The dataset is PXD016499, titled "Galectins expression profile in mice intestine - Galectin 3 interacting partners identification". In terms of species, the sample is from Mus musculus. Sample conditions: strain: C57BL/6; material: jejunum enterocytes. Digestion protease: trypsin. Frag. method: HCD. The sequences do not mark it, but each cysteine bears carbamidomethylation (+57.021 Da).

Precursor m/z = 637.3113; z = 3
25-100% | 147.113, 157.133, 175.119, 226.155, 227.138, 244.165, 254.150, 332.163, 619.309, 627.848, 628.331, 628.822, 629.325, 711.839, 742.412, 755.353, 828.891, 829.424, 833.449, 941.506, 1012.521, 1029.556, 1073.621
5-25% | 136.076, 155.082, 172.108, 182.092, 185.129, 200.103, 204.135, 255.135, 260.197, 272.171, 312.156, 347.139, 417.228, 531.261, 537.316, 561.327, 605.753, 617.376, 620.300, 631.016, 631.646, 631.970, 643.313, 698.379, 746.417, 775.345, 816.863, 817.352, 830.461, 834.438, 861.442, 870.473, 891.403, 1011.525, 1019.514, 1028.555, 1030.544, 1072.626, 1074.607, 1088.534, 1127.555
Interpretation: (+26.02)-LNFSHGTHEYHAETIK
Certainty: likely, 80%
Alternatives: none
Precursor neutral mass: 1908.912 Da
Assignments:
ion	m/z
Imm-Y	136.076
y1	147.113
a2	226.155
b2	254.150
y2	260.197
y5	561.327
y11^2+	643.313
y6	698.379
y12^2+	711.839
y13^2+	755.353
b13^2+	775.345
b14-H2O^2+	816.863
b14-NH3^2+	817.352
y14^2+	828.891
y7	861.442
y9	1127.555